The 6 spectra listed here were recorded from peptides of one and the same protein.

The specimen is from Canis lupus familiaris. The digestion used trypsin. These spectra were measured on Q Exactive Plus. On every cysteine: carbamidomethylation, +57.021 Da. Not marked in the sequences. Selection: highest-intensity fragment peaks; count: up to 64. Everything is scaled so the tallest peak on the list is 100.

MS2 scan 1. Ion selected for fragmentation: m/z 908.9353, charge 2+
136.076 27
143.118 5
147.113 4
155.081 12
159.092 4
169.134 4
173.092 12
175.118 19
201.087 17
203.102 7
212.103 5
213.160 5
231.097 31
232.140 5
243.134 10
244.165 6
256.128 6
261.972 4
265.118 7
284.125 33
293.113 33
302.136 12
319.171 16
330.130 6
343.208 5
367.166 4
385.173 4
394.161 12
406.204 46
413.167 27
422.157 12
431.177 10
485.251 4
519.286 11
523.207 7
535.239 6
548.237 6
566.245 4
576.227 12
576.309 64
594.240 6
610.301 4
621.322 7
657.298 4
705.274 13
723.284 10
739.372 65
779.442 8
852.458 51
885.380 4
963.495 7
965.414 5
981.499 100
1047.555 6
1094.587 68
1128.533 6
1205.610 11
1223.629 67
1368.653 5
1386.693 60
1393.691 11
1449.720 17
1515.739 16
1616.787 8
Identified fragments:
175.118,y1 +R
232.140,y2 +G
319.171,y3 +S
406.204,y4 +S
519.286,y5 +I
576.309,y6 +G
739.372,y7 +Y
852.458,y8 +L
981.499,y9 +E
1094.587,y10 +I
1223.629,y11 +E
1386.693,y12 +Y
1515.739,y13 +E
1616.787,y14 +T
201.087,b2 +EA
302.136,b3 +T
431.177,b4 +E
594.240,b5 +Y
723.284,b6 +E
965.414,b8 +IE
963.495,y9-H2O
1205.610,y11-H2O
284.125,b3-H2O
413.167,b4-H2O
576.227,b5-H2O
705.274,b6-H2O
173.092,a2
566.245,a5
203.102,int(TE-CO)
231.097,int(TE)
243.134,int(EI)
265.118,int(EY-CO)
293.113,int(EY)
394.161,int(TEY)
422.157,int(EYE)
523.207,int(TEYE)
535.239,int(EYEI)
136.076,Y immonium
Candidate sequences:
* EATEYEIELYGISSGR	0.99

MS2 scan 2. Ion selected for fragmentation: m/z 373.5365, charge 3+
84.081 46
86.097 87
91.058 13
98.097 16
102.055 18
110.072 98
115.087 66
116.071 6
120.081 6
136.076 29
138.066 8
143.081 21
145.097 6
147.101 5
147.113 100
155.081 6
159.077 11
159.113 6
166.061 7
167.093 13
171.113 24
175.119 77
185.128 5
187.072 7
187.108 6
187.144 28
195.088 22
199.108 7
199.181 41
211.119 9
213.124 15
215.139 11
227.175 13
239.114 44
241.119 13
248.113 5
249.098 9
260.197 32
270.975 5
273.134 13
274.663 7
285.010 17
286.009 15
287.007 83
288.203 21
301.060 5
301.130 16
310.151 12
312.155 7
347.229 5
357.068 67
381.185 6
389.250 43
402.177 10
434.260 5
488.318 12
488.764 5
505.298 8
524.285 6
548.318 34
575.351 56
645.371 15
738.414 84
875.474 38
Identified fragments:
175.119,y1 +R
288.203,y2 +I
389.250,y3 +T
488.318,y4 +V
575.351,y5 +S
738.414,y6 +Y
875.474,y7 +H
488.764,y8^2 +T
524.285,y9^2 +A
143.081,b2 +AA
381.185,b4 +TH
115.087,a2
159.113,int(SV-CO)
187.108,int(SV)
187.144,int(TI-CO)
211.119,int(TH-CO)
215.139,int(TI)
239.114,int(TH)
273.134,int(HY-CO)
301.130,int(HY)
310.151,int(ATH)
402.177,int(THY)
86.097,L/I immonium
110.072,H immonium
136.076,Y immonium
Candidate sequences:
* AATHYSVTIR	0.99

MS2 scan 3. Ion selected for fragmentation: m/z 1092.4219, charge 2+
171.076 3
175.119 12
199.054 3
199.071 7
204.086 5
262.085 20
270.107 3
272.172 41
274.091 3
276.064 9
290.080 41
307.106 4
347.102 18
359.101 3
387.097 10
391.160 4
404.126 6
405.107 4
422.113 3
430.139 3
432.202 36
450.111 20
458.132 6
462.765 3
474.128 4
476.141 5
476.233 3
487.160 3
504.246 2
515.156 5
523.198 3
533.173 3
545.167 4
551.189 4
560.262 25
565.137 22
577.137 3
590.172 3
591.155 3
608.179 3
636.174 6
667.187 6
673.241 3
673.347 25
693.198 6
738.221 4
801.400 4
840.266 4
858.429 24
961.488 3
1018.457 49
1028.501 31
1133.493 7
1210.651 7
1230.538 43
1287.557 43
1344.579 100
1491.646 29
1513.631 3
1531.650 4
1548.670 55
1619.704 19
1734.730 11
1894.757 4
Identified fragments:
175.119,y1 +R
272.172,y2 +P
432.202,y3 +C
560.262,y4 +Q
673.347,y5 +L
801.400,y6 +Q
858.429,y7 +G
1018.457,y8 +C
1133.493,y9 +D
1230.538,y10 +P
1287.557,y11 +G
1344.579,y12 +G
1491.646,y13 +F
1548.670,y14 +G
1619.704,y15 +A
1734.730,y16 +D
1894.757,y17 +C
290.080,b2 +CE
450.111,b3 +C
565.137,b4 +D
636.174,b5 +A
693.198,b6 +G
840.266,b7 +F
1531.650,y14-NH3
262.085,a2
422.113,a3
608.179,a5
270.107,int(GPD)
276.064,int(CD)
347.102,int(CDA)
387.097,int(ECD-H2O)
391.160,int(DAGF)
404.126,int(CDAG)
405.107,int(ECD)
430.139,int(GPDC)
Candidate sequences:
* CECDAGFGGPDCGQLQCPR	0.99

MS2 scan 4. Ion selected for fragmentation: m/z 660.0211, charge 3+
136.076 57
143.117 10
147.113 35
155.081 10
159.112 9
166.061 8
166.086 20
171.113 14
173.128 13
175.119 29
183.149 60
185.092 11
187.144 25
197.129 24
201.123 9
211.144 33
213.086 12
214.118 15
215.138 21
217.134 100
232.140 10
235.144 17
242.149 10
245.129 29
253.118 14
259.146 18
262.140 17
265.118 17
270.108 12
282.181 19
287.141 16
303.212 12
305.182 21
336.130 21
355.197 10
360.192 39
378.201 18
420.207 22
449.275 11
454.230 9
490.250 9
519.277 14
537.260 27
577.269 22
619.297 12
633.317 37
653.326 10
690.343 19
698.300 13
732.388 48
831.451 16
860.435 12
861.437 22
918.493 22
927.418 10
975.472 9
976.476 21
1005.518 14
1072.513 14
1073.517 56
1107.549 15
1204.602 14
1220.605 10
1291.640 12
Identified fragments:
147.113,y1 +K
305.182,y3 +GT
420.207,y4 +D
519.277,y5 +V
633.317,y6 +N
732.388,y7 +V
831.451,y8 +V
918.493,y9 +S
1005.518,y10 +S
1220.605,y13 +GGT
1291.640,y14 +A
215.138,b2 +IT
378.201,b3 +Y
197.129,b2-H2O
360.192,b3-H2O
187.144,a2
242.149,int(IAG)
282.181,int(PIA)
136.076,Y immonium
Candidate sequences:
* ITYVPIAGGTSSVVNVDGTK	0.99

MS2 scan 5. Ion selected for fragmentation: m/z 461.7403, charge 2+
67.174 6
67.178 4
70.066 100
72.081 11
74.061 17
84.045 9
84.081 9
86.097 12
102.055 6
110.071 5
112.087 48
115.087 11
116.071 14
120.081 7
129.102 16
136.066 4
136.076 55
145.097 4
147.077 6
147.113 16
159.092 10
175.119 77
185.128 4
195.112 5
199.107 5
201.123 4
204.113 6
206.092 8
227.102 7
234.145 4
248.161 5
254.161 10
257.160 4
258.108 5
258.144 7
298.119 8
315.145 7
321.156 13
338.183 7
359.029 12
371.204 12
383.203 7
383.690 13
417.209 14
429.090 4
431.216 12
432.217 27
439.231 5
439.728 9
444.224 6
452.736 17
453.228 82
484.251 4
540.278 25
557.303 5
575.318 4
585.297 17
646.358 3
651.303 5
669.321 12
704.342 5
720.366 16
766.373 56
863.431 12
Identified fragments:
175.119,y1 +R
338.183,y2 +Y
439.231,y3 +T
540.278,y4 +T
669.321,y5 +E
766.373,y6 +P
383.690,y6^2
254.161,b2 +RP
383.203,b3 +E
484.251,b4 +T
585.297,b5 +T
321.156,y2-NH3
557.303,a5
452.736,precursor-H2O^2
453.228,precursor-NH3^2
199.107,int(PE-CO)
227.102,int(PE)
70.066,P immonium
74.061,T immonium
84.045,E-H2O immonium
102.055,E immonium
112.087,R-NH3 immonium
136.076,Y immonium
Candidate sequences:
* RPETTYR	0.99

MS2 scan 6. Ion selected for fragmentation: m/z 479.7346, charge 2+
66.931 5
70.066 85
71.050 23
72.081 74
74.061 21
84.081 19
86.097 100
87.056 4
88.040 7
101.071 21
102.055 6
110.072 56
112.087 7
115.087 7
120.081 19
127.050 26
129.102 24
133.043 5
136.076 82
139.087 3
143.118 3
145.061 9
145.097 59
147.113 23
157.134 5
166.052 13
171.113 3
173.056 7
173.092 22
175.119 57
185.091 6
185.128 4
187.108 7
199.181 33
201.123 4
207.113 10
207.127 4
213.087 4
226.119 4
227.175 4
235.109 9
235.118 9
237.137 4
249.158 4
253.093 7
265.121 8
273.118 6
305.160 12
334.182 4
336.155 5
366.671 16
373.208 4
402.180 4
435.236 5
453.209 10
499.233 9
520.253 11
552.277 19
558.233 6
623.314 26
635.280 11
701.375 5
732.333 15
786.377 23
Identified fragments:
175.119,y1 +R
453.209,y3 +YD
552.277,y4 +V
623.314,y5 +A
786.377,y6 +Y
173.092,b2 +TA
336.155,b3 +Y
273.118,y2-NH3
74.061,a1
145.097,a2
72.081,V immonium
88.040,D immonium
112.087,R-NH3 immonium
136.076,Y immonium
Candidate sequences:
* TAYAVYDR	0.99

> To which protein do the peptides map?
Tenascin (TNC, A0A8I3NFV4).